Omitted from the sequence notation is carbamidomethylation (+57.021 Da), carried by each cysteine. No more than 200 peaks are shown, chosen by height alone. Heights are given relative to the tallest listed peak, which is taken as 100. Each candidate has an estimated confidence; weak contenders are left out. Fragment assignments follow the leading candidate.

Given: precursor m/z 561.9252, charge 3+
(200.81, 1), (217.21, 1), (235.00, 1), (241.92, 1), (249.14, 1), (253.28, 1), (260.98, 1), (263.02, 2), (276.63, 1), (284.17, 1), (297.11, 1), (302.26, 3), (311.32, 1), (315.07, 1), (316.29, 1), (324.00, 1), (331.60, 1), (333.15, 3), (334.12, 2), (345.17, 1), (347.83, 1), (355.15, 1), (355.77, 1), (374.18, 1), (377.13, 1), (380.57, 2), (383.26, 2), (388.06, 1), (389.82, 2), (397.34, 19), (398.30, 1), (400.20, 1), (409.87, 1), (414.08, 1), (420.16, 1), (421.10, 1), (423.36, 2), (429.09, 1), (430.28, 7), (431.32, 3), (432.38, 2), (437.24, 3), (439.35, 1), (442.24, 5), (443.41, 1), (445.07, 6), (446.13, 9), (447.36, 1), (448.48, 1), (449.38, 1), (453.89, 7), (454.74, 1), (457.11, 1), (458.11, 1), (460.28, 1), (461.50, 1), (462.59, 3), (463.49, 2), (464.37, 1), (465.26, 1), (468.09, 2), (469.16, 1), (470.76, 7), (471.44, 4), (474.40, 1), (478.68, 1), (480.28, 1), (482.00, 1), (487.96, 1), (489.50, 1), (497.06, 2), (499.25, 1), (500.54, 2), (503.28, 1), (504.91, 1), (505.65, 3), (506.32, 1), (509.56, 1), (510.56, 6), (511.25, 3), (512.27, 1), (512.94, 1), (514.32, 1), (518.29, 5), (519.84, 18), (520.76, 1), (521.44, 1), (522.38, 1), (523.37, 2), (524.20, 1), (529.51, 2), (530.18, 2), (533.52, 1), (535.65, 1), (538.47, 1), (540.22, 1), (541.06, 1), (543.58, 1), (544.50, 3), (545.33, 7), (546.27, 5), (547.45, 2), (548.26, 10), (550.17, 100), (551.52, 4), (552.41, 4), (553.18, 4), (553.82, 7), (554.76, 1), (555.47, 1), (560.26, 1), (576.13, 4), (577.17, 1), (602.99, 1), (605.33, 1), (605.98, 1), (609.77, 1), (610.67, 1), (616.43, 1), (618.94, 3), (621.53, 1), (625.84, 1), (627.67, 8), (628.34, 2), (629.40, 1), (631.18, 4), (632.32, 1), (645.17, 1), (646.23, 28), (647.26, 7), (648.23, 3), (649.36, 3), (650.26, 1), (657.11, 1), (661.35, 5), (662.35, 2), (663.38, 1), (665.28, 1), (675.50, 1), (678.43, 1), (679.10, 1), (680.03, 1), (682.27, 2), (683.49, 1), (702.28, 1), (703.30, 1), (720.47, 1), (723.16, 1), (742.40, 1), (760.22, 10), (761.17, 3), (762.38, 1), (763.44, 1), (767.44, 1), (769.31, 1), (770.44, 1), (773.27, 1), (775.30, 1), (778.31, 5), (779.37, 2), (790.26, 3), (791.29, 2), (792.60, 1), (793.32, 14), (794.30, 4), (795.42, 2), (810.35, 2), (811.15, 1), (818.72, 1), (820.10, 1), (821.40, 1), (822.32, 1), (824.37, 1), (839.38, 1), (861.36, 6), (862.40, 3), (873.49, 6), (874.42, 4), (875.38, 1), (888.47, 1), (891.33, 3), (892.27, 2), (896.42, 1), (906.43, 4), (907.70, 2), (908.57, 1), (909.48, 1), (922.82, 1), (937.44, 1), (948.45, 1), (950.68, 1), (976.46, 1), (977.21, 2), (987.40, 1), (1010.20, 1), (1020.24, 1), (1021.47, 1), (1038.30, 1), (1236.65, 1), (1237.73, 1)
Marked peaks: 333.15 (y3), 397.34 (y7^2 or b7-98^2), 430.28 (y4), 446.13 (b7^2), 453.89 (y8^2), 470.76 (b8-98^2), 518.29 (y9^2), 519.84 (b8^2), 545.33 (y5), 550.17 (b4), 627.67 (b10^2 or b11-98^2), 646.23 (y6), 647.26 (y6 iso1), 649.36 (b5), 650.26 (b5 iso1), 760.22 (b6-18 or b13-18^2), 778.31 (b6), 779.37 (b6 iso1), 793.32 (y7), 794.30 (y7 iso1), 891.33 (b7), 892.27 (b7 iso1), 906.43 (y8)
Interpretation: ERS(+79.97)PVELFTDPGEK
Reliability: near certain
Modifications: phosphorylation on S3
Calculated monoisotopic mass: 1682.7553 Da
Precursor error: -0.9 ppm
Explained intensity: 53%
Bond coverage: 8 of 13
Source protein: RIKEN cDNA 1700013H16 gene (1700013H16Rik, Q9DAC5)
Residues: 122-135
Taxon: Mus musculus

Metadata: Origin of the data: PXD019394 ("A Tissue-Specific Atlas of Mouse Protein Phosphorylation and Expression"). Sample origin: Mus musculus. Sample details: run type: fraction series; material: testis; extract: phosphopeptides, SCX-IMAC enrichment; fraction: 8. The proteins were cleaved with trypsin. Instrument: LTQ Orbitrap; fragmentation: CID. Fragments were measured at unit resolution, so match them within 0.5 m/z.